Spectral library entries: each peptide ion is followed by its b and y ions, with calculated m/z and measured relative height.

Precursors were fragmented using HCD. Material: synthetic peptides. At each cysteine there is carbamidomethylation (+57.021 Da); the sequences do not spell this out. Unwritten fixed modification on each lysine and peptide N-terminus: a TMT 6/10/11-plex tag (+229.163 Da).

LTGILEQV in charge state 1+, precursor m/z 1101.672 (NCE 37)
246.145  0.03 [y2]
343.254  0.49 [b1]
444.302  0.29 [b2]
501.323  1.00 [b3]
614.407  0.76 [b4]
727.492  0.32 [b5]
856.534  0.27 [b6]
984.593  0.07 [b7]

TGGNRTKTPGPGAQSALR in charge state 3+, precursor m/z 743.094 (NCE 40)
175.119  1.00 [y1]
288.203  0.08 [y2]
331.218  0.14 [b1]
358.206  0.06 [b5++]
446.272  0.09 [y4]
587.359  0.10 [b7++]
637.883  0.12 [b8++]
702.389  0.09 [y7]
706.415  0.13 [y12++]
714.920  0.10 [b10++]
715.405  0.07 [b5]
756.938  0.08 [y13++]
799.442  0.19 [y8]
827.475  0.17 [b13++]
856.464  0.10 [y9]
891.505  0.18 [b14++]
892.010  0.14 [y15++]
920.521  0.07 [y16++]
935.021  0.21 [b15++]
949.032  0.09 [y17++]
953.516  0.59 [y10]
970.539  0.10 [b16++]
1027.081  0.55 [b17++]
1054.564  0.11 [y11]

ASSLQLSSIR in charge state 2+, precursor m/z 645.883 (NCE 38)
175.119  0.82 [y1]
288.203  0.10 [y2]
301.207  0.40 [b1]
375.235  0.09 [y3]
388.239  0.20 [b2]
462.267  0.12 [y4]
475.271  0.37 [b3]
575.351  0.10 [y5]
588.355  0.54 [b4]
703.410  0.10 [y6]
716.414  1.00 [b5]
816.494  0.09 [y7]
829.498  0.27 [b6]
903.526  0.16 [y8]
916.530  0.22 [b7]
990.558  0.37 [y9]
1003.562  0.18 [b8]

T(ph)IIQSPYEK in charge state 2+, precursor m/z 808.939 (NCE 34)
376.276  0.46 [y1]
383.221  0.03 [y4++]
411.184  0.36 [b1]
505.318  0.14 [y2]
524.268  0.07 [b2]
637.352  0.17 [b3]
668.382  0.07 [y3]
765.434  1.00 [y4]
852.466  0.59 [y5]
980.525  0.34 [y6]
1093.609  0.34 [y7]
1206.693  0.25 [y8]

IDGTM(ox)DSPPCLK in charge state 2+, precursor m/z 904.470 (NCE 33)
343.254  0.28 [b1]
376.276  0.35 [y1]
458.281  0.79 [b2]
489.360  0.12 [y2]
515.303  0.06 [b3]
616.350  0.12 [b4]
649.390  0.04 [y3]
746.443  0.20 [y4]
763.386  0.04 [b5]
843.496  0.82 [y5]
878.413  0.52 [b6]
930.528  1.00 [y6]
965.445  0.19 [b7]
1045.555  0.08 [y7]
1192.590  0.03 [y8]
1319.581  0.02 [b10]
1350.660  0.13 [y10]
1432.665  0.03 [b11]
1465.686  0.04 [y11]

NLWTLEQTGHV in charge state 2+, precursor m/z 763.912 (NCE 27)
255.145  0.34 [y2]
312.167  0.27 [y3]
344.213  0.06 [b1]
413.214  0.19 [y4]
457.297  0.11 [b2]
541.273  0.10 [y5]
643.377  0.07 [b3]
670.315  0.05 [y6]
705.372  1.00 [b10++]
744.424  0.10 [b4]
857.508  0.13 [b5]
884.447  0.07 [y8]
986.551  0.19 [b6]
1114.609  0.16 [b7]
1215.657  0.22 [b8]
1272.679  0.20 [b9]

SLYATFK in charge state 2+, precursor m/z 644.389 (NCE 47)
317.202  1.00 [b1]
376.276  0.34 [y1]
430.286  0.57 [b2]
523.344  0.17 [y2]
593.350  0.35 [b3]
624.392  0.12 [y3]
664.387  0.17 [b4]
695.429  0.08 [y4]
765.434  0.05 [b5]
858.492  0.03 [y5]

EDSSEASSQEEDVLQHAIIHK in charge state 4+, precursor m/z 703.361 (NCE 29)
257.171  0.26 [y2++]
376.276  1.00 [y1]
474.240  0.13 [b2]
474.303  0.15 [y6++]
513.335  0.71 [y2]
538.332  0.11 [y7++]
561.272  0.14 [b3]
594.874  0.21 [y8++]
626.419  0.35 [y3]
644.409  0.14 [y9++]
648.304  0.29 [b4]
701.922  0.38 [y10++]
739.503  0.29 [y4]
766.443  0.52 [y11++]
777.346  0.96 [b5]
810.540  0.20 [y5]
830.965  0.54 [y12++]
848.383  0.84 [b6]
935.416  0.38 [b7]
938.510  0.18 [y14++]
947.599  0.19 [y6]
1075.657  0.12 [y7]

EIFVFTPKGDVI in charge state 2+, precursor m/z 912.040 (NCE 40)
231.170  0.04 [y2]
359.213  1.00 [b1]
472.297  0.58 [b2]
619.365  0.69 [b3]
710.934  0.03 [b8++]
718.434  0.42 [b4]
739.445  0.01 [b9++]
760.477  0.05 [y5]
796.958  0.26 [b10++]
846.492  0.01 [b11++]
857.529  0.48 [y6]
865.502  0.21 [b5]
958.577  0.10 [y7]
966.550  0.12 [b6]
1105.646  0.09 [y8]
1204.714  0.04 [y9]
1351.782  0.03 [y10]

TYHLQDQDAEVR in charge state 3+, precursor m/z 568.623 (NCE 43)
175.119  0.34 [y1]
274.187  0.41 [y2]
316.174  0.24 [b3++]
331.218  0.40 [b1]
436.745  0.07 [b5++]
474.267  0.30 [y4]
494.281  1.00 [b2]
589.294  0.06 [y5]
615.801  0.06 [b8++]
631.340  0.47 [b3]
717.353  0.15 [y6]
744.424  0.07 [b4]
832.380  0.11 [y7]
960.438  0.07 [y8]
1073.522  0.05 [y9]